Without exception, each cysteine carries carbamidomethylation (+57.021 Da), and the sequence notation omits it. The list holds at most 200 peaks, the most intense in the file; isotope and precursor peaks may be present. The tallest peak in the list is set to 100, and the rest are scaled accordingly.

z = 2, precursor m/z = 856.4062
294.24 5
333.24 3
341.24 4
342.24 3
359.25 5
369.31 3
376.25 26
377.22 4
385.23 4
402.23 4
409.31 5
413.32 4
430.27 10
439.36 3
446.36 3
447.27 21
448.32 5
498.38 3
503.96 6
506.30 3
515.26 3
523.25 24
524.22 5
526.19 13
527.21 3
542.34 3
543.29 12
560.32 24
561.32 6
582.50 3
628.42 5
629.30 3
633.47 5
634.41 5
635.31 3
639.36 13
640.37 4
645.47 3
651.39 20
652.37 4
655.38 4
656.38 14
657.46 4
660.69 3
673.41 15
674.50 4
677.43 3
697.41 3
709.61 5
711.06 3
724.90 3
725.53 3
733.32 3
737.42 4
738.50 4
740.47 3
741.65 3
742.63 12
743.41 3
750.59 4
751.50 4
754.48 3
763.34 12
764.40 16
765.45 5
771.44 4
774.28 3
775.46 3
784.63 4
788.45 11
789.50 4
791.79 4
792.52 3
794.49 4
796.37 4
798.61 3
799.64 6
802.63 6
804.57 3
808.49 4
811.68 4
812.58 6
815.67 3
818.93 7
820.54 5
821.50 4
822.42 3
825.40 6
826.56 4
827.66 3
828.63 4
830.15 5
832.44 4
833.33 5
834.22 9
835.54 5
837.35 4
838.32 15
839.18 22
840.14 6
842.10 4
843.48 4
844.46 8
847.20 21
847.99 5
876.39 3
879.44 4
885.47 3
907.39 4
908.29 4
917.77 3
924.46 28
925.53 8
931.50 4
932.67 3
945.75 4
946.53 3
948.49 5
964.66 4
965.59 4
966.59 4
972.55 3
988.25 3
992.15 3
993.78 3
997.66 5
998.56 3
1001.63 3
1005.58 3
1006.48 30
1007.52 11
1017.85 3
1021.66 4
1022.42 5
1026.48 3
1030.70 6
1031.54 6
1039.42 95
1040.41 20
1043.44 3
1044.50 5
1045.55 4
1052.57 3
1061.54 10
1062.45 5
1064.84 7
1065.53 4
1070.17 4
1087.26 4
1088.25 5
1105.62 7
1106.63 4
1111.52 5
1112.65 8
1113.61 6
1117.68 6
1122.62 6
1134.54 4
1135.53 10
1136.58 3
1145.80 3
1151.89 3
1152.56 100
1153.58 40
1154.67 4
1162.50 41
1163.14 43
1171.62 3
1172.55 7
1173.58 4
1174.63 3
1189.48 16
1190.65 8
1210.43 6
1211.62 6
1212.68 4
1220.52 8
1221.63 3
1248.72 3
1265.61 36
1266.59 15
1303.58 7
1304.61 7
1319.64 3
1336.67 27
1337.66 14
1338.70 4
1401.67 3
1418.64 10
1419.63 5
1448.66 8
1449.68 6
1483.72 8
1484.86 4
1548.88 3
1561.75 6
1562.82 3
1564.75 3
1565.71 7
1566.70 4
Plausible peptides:
  NNFAILDCLQNDFK | very high, 99%
PTMs: only the fixed ones
Formula: C75H114N20O24S
Monoisotopic mass: 1710.8036 Da
Precursor mass error: -3.3 ppm
Matched intensity: 51%
Bond coverage: 12 of 13
Observed mass: 1710.798 Da
Assigned peaks:
1152.56  y9
1039.42  y8
1153.58  y9 M+1
1265.61  y10
924.46  y7
1336.67  y11
376.25  b3
560.32  b5
523.25  y4
447.27  b4
651.39  y5
1040.41  y8 M+1
764.40  y6
1189.48  b10
1266.59  y10 M+1
673.41  b6
1337.66  y11 M+1
656.38  b6-NH3
543.29  b5-NH3
742.63  y12²⁺
788.45  b7
430.27  b4-NH3
1418.64  b12
1135.53  y9-NH3
1061.54  b9
1483.72  y12
1190.65  b10 M+1
925.53  y7 M+1
1172.55  b10-NH3
1565.71  b13
1303.58  b11
1304.61  b11 M+1
561.32  b5 M+1
359.25  b3-NH3
765.45  y6 M+1
1044.50  b9-NH3
448.32  b4 M+1
294.24  y2
948.49  b8
409.31  y3
524.22  y4 M+1
1419.63  b12 M+1
1062.45  b9 M+1
1566.70  b13 M+1
674.50  b6 M+1
652.37  y5 M+1
655.38  b6-H2O
657.46  b6-NH3 M+1
377.22  b3 M+1
1173.58  b10-NH3 M+1
789.50  b7 M+1
1045.55  b9-NH3 M+1
1134.54  y9-H2O
1484.86  y12 M+1
506.30  y4-NH3
1171.62  b10-H2O
1136.58  y9-NH3 M+1
542.34  b5-H2O
1401.67  b12-NH3

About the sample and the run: The material is from Magallana gigas. Sample details: material: gill mitochondria; extract: phosphoprotein-enriched mitochondrial proteins. Proteins were cut into peptides with trypsin. MS2 resolution: low (0.5 m/z tolerance).